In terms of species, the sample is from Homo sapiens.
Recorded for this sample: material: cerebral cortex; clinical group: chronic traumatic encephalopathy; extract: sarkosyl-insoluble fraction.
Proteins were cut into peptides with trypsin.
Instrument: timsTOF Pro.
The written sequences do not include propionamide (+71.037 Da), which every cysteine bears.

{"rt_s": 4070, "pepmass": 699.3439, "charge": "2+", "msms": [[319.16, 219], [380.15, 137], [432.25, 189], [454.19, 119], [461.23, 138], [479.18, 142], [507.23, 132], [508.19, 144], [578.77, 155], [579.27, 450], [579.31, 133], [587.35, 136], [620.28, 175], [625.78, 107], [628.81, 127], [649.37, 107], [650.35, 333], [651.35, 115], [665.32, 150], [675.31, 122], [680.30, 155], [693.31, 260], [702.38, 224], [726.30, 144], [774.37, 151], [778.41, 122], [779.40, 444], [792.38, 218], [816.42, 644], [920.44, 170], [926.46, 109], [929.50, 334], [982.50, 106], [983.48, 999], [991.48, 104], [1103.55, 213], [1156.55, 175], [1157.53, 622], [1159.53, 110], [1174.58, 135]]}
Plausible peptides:
* AAVCGFEAFINGK 90%
Modifications: only the fixed ones
Molecular formula: C63H96N16O18S
Precursor mass error: -5.5 ppm
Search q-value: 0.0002
Protein match: Protein mono-ADP-ribosyltransferase PARP4 (PARP4, Q9UKK3)
Residues whose order the peaks leave open: A1-V3, G5-F6, A8-K13
Peak labels: b6 = 620.28; y10 = 1156.55; y10 2+ = 578.77; y7 = 778.41; y6 = 649.37; y9 = 982.50
Likely interfering peptide: LTYDEAVQACLNDGAQIAK (3+), giving y6 = 587.35; b6 = 693.31; y7 = 702.38; b7 = 792.38; y8 = 816.42; b8 = 920.44; y9 = 929.50; b9 = 991.48; y10 = 1103.55